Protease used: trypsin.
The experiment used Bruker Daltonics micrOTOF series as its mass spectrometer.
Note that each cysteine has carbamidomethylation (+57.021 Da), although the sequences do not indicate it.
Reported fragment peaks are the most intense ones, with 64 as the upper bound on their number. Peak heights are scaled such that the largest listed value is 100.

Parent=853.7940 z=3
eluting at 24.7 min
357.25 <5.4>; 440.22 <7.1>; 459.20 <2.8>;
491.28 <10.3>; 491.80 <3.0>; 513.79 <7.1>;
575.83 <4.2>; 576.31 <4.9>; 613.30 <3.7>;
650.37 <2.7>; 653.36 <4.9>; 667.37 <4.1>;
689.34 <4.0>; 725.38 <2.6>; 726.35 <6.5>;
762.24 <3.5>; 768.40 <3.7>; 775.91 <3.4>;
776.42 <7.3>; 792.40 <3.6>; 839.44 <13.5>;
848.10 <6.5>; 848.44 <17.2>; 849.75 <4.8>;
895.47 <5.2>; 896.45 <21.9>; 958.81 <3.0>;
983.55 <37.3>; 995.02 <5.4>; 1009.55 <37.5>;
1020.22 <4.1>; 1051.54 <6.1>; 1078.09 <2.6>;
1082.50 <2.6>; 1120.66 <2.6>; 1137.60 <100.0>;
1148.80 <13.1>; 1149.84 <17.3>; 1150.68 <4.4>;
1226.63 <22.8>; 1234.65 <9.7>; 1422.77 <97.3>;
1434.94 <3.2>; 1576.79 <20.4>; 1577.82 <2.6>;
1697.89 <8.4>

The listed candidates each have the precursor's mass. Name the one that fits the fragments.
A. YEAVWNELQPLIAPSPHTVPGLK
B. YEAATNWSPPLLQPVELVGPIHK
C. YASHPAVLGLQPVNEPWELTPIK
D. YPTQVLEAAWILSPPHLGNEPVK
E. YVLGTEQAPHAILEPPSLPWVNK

C
Matched ions (b and y): 0 for A, 0 for B, 15 for C, 0 for D and 0 for E.

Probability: 99%
Peak annotations:
- 357.25: y3+
- 983.55: y8+
- 1226.63: y10+
- 1422.77: y12+
- 775.91: y13++
- 459.20: b4+
- 726.35: b7+
- 839.44: b8+
- 896.45: b9+
- 1009.55: b10+
- 1137.60: b11+
- 1234.65: b12+
- 667.37: b13++
- 1576.79: b15+
- 1051.54: b19++
- 848.10: p-NH3+++
- 848.44: p-NH3+++ iso1